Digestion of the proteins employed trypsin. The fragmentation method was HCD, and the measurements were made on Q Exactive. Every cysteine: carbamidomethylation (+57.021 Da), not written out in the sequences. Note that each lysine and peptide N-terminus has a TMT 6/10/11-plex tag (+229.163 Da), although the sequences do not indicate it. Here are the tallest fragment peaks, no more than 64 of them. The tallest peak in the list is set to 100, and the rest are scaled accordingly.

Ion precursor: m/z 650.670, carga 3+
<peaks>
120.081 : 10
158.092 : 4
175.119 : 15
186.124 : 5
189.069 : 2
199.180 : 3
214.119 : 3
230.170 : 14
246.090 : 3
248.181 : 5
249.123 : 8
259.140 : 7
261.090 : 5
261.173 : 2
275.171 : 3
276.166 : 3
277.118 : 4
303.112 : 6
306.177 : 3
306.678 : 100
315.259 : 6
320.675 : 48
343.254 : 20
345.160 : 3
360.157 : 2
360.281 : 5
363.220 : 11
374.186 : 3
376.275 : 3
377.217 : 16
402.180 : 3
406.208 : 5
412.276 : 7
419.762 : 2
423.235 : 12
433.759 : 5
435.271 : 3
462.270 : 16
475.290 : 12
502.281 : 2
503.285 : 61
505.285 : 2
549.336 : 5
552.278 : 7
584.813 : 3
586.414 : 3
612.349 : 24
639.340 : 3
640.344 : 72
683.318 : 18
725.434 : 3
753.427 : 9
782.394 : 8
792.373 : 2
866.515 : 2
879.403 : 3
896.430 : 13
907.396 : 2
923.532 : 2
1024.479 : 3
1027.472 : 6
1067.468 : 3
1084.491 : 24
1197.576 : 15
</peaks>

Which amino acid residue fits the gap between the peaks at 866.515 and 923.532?
With a residue mass of 57.021, glycine (G) matches the gap of 57.017.

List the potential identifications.
LCHLLGMNVMEFTR
Assignment confidence: confident, 99%

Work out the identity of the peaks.
mz,ion
120.081,immonium F
158.092,y1-NH3
175.119,y1
186.124,int NV-CO
189.069,int GM
214.119,int NV
230.170,whole tag
246.090,int MN
249.123,int FT
259.140,y2-NH3
261.090,int ME
276.166,y2
277.118,int EF
303.112,int GMN
315.259,a1
320.675,b3^2
343.254,b1
345.160,int MNV
360.157,int VME
377.217,b4^2
402.180,int GMNV
406.208,y3-NH3
423.235,y3
433.759,b5^2
462.270,b6^2
475.290,a2
503.285,b2
552.278,y4
584.813,b8^2
612.349,a3
640.344,b3
683.318,y5
725.434,a4
753.427,b4
782.394,y6
866.515,b5
879.403,y7-NH3
896.430,y7
923.532,b6
1027.472,y8
1067.468,y9-NH3
1084.491,y9
1197.576,y10

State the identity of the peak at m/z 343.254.
The ion b1 accounts for m/z 343.254: the first residue (L), charge 1+.

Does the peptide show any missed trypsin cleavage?
Missed cleavages: none.

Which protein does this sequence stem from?
Myosin-10 (MYH10, P35580), residues 381 to 394.